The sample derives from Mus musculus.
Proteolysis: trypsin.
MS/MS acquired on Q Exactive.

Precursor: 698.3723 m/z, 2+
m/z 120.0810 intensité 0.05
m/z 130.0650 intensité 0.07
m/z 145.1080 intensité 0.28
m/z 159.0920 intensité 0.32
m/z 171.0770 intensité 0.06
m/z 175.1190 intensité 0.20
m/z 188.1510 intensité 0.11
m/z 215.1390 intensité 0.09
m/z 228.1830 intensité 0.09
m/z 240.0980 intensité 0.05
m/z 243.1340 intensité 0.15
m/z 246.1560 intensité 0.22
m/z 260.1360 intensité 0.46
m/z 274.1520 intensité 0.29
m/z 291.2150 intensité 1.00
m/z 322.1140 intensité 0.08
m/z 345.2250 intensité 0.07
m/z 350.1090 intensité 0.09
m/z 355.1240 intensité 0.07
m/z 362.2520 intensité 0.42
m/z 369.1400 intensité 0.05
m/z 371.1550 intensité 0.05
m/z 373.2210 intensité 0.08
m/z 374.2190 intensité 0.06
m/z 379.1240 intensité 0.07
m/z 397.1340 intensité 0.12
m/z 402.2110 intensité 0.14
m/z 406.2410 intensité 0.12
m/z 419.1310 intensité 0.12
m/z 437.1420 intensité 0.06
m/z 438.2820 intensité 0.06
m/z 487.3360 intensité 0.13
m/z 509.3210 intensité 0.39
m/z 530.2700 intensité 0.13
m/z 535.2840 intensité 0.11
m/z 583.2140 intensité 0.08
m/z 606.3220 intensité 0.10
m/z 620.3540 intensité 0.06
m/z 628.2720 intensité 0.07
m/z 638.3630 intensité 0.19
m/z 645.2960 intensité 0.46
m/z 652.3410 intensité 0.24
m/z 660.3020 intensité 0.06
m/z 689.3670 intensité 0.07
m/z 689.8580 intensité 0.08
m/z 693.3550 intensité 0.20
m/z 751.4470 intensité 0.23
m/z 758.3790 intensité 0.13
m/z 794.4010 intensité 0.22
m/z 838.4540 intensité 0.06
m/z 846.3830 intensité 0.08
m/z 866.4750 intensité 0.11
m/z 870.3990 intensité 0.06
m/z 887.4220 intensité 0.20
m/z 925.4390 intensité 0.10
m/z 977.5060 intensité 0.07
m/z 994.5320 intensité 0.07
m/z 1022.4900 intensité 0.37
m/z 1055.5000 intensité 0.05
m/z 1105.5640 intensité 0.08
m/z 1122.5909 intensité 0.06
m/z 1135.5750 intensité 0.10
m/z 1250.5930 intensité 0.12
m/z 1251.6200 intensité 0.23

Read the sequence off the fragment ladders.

For the precursor at m/z 698.3723 in charge state 2+, the neutral mass is 1394.730 Da.

y ladder (C-terminus first), start = water + proton (19.018):
y1 291.2150: +272.1972 = K(+144.10)
y2 362.2520: +71.0370 = A
y3 509.3210: +147.0690 = F
y4 638.3630: +129.0420 = E
y5 751.4470: +113.0840 = L/I
y6 866.4750: +115.0280 = D
y7 994.5320: +128.0570 = Q
y8 1122.5909: +128.0589 = Q
Going from the last y ion to the whole peptide (MH+): 273.15 = E with the terminal +144.10

b series, read from the N-terminus, beginning at a proton (1.007):
b1 274.1520: +273.1447 = E with the terminal +144.10
b2 402.2110: +128.0590 = Q
b3 530.2700: +128.0590 = Q
b4 645.2960: +115.0260 = D
b5 758.3790: +113.0830 = L/I
b6 887.4220: +129.0430 = E
Subtracting water and the last b ion from MH+: 490.30 = an unresolved gap

The matched sequence, (itraq4)-EQQDLEFAK(itraq4), has a theoretical mass of 1394.729 Da. The steps do not tell L from I, so the letters chosen there are not shown by the ladders.

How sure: 0.99
Fragment matches:
| m/z | ion |
|---|---|
| 291.2150 | y1 |
| 362.2520 | y2 |
| 509.3210 | y3 |
| 638.3630 | y4 |
| 751.4470 | y5 |
| 866.4750 | y6 |
| 994.5320 | y7 |
| 1122.5909 | y8 |
| 274.1520 | b1 |
| 402.2110 | b2 |
| 530.2700 | b3 |
| 645.2960 | b4 |
| 758.3790 | b5 |
| 887.4220 | b6 |
| 345.2250 | y2-NH3 |
| 620.3540 | y4-H2O |
| 977.5060 | y7-NH3 |
| 1105.5640 | y8-NH3 |
| 628.2720 | b4-NH3 |
| 870.3990 | b6-NH3 |
| 246.1560 | a1 |
| 374.2190 | a2 |
| 689.3670 | p-H2O 2+ |
| 689.8580 | p-NH3 2+ |
| 215.1390 | int LE-CO |
| 243.1340 | int LE |
| 120.0810 | imm F |
| 145.1080 | tag ion |